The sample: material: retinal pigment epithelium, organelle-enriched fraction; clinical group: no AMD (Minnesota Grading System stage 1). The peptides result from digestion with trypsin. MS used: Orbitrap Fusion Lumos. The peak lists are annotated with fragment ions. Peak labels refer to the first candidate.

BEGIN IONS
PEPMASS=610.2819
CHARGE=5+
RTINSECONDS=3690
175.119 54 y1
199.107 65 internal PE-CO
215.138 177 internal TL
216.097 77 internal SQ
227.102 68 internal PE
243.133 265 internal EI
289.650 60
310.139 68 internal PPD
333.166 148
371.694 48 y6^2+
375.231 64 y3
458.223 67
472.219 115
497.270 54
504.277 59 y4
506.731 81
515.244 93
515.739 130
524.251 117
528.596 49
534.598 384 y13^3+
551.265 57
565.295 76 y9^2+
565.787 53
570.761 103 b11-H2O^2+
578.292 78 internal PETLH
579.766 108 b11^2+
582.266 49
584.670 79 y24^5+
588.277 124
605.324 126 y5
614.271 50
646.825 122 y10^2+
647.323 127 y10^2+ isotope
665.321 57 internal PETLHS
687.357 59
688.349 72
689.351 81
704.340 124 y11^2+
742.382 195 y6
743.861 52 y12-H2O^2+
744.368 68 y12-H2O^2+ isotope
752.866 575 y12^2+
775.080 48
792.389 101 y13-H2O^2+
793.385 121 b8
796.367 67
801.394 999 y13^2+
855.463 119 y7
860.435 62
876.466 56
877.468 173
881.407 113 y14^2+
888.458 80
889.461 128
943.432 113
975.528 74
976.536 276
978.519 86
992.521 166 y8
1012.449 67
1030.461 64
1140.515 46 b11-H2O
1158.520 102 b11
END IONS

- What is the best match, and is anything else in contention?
  GAPETLHSMFSQC[Carbamidomethyl]PPDYHHIHTEISR (confidence 0.99)